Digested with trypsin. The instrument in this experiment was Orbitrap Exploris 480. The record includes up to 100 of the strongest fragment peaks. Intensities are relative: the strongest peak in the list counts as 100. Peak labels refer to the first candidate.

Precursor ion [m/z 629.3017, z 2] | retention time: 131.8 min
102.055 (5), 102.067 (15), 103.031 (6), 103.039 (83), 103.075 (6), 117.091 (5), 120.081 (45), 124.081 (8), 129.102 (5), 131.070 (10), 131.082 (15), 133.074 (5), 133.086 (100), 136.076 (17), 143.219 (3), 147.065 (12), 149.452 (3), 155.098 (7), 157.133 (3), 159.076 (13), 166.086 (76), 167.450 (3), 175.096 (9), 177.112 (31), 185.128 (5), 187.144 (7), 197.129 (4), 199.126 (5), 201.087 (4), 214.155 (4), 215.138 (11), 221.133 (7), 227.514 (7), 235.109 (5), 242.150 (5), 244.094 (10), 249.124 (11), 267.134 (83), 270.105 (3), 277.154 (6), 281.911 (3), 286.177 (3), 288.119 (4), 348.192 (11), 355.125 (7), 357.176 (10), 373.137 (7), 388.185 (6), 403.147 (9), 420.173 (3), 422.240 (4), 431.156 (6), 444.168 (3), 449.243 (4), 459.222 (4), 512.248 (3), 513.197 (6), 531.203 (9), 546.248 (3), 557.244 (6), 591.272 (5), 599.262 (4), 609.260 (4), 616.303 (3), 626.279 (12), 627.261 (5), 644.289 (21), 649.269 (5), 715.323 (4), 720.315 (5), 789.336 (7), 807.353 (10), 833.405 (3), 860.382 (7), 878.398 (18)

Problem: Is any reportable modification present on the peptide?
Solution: No reportable modification.

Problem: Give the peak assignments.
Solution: 166.086 is y1 | 267.134 is y2 | 159.076 is b2 | 288.119 is b3 | 403.147 is b4 | 531.203 is b5 | 644.289 is b6 | 807.353 is b7 | 878.398 is b8 | 249.124 is y2-H2O | 513.197 is b5-H2O | 626.279 is b6-H2O | 627.261 is b6-NH3 | 789.336 is b7-H2O | 860.382 is b8-H2O | 131.082 is a2 | 157.133 is int(AI-CO) | 185.128 is int(AI) | 187.144 is int(IT-CO) | 197.129 is int(IT-H2O) | 201.087 is int(AE) | 214.155 is int(QL-CO) | 215.138 is int(IT) | 235.109 is int(YA) | 242.150 is int(QL) | 244.094 is int(DQ) | 277.154 is int(LY) | 286.177 is int(AIT) | 348.192 is int(LYA) | 355.125 is int(EDQ-H2O) | 357.176 is int(DQL) | 373.137 is int(EDQ) | 449.243 is int(YAIT) | 102.055 is immonium E | 120.081 is immonium F | 136.076 is immonium Y

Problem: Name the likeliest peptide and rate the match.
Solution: SAEDQLYAITF, 99%

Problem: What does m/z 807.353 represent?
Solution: m/z 807.353 is identified as b7, representing the first 7 residues (SAEDQLY), charge 1+.